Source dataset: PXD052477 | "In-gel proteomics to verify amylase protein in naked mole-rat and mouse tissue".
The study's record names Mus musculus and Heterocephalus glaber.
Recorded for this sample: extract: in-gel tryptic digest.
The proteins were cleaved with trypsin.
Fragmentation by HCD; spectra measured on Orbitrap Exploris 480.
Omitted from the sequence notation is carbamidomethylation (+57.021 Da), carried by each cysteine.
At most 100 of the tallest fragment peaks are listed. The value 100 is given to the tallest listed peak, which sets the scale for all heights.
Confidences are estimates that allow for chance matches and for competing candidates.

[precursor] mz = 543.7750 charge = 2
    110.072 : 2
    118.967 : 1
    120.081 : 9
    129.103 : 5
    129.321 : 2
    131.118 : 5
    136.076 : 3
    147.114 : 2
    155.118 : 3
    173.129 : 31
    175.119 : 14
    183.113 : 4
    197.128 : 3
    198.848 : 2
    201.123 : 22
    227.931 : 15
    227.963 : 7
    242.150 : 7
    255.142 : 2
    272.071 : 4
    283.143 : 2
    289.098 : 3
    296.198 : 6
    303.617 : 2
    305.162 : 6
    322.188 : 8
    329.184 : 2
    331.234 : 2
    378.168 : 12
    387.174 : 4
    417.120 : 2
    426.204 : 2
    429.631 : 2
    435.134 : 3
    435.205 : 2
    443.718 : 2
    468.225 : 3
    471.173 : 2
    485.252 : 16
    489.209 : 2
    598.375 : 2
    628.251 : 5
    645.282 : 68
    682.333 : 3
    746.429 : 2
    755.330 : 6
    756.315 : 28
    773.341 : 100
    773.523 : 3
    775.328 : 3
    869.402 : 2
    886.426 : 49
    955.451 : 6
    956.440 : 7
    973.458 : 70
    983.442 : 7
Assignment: LSIQCYFR (almost certain, 99%)
Mods: only the fixed ones
Calculated monoisotopic mass: 1085.5328 Da
Precursor mass error: +2.4 ppm
From protein: Hydroxymethylglutaryl-CoA synthase (HMGCS2, G5BV18)
Protein positions: 257-264
Organism: Heterocephalus glaber
Precursor neutral mass: 1085.535 Da
Peak identities:
120.081: imm F
136.076: imm Y
173.129: a2
175.119: y1
183.113: b2-H2O
201.123: b2
242.150: int. IQ
289.098: int. QC
296.198: b3-H2O
305.162: y2-NH3
322.188: y2
329.184: int. SIQ
387.174: y5++
435.205: y6-NH3++
443.718: y6++
468.225: y3-NH3
471.173: int. CYF
485.252: y3
628.251: y4-NH3
645.282: y4
756.315: y5-NH3
773.341: y5
869.402: y6-NH3
886.426: y6
955.451: y7-H2O
956.440: y7-NH3
973.458: y7